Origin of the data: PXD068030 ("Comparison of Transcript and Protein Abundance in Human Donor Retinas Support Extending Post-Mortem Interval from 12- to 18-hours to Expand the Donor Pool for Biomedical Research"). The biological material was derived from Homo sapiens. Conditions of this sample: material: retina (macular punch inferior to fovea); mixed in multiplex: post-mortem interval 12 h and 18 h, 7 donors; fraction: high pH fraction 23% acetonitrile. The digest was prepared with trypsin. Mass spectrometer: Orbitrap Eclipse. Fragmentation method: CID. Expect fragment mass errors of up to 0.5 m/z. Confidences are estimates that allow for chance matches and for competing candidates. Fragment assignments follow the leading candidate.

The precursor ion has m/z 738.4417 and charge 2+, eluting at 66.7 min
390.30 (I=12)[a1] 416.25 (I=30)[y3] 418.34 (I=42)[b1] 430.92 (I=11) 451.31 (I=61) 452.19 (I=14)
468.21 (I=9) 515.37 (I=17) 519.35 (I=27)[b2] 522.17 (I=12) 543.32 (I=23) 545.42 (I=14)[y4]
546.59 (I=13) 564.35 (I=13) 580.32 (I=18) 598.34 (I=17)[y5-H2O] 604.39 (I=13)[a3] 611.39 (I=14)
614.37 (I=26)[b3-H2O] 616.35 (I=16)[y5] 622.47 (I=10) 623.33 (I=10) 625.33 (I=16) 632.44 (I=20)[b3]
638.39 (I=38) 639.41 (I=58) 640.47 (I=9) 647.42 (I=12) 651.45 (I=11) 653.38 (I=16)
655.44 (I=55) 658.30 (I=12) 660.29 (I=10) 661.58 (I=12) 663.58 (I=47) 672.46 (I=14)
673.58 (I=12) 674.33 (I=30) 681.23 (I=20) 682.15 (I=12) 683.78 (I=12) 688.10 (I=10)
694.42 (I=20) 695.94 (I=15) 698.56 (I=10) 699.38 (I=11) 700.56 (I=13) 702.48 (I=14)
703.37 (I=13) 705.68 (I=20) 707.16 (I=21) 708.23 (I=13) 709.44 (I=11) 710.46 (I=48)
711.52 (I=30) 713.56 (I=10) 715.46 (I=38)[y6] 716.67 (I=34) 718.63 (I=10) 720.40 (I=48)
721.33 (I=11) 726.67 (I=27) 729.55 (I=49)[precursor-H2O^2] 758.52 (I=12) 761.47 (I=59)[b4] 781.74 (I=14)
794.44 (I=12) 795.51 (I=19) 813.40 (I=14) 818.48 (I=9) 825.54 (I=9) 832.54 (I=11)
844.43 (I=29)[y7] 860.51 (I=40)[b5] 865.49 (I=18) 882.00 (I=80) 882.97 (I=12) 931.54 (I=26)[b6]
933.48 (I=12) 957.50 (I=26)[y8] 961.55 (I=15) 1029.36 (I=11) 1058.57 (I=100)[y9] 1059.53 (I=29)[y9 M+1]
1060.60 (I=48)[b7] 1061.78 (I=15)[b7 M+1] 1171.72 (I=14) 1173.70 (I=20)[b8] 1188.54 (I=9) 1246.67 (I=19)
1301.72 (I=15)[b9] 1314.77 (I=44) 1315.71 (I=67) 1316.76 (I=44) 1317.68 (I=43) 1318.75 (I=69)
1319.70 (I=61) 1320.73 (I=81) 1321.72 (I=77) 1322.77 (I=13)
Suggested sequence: (+304.21)-LTIEVAELQR (prob. 0.99)
Precursor mass error: +0.6 ppm
Explained intensity: 28%
Bonds covered: 9 of 9
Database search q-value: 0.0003
Protein: Cingulin-like protein 1 (CGNL1, Q0VF96)
Organism: Homo sapiens
Observed mass: 1474.869 Da
Order not shown by the fragments: none